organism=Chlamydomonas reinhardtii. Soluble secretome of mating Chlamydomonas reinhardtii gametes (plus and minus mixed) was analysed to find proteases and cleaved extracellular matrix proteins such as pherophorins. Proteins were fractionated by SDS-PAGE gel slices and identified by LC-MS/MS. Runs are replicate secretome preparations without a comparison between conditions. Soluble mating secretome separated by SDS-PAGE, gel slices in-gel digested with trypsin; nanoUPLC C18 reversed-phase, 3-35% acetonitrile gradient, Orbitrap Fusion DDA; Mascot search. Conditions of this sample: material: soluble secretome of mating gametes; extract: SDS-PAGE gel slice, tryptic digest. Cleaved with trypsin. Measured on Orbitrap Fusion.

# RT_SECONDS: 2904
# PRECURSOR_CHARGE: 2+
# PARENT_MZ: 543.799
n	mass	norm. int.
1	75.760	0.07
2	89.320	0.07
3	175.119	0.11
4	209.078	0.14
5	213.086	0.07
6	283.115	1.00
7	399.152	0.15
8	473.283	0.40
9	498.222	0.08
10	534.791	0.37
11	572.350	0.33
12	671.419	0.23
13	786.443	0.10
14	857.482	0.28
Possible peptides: {"QTADVVLQGR": "99%"}
Explained intensity: 62%
Bond coverage: 6 of 9
From protein: Phosphoglycerate mutase (CHLRE_05g232550v5, A0A2K3DRW1)
Protein's organism: Chlamydomonas reinhardtii
Fragment annotation: y1 (175.119) | b2-NH3 (213.086) | b4-NH3 (399.152) | y4 (473.283) | b5-NH3 (498.222) | parent-H2O^2+ (534.791) | y5 (572.350) | y6 (671.419) | y7 (786.443) | y8 (857.482)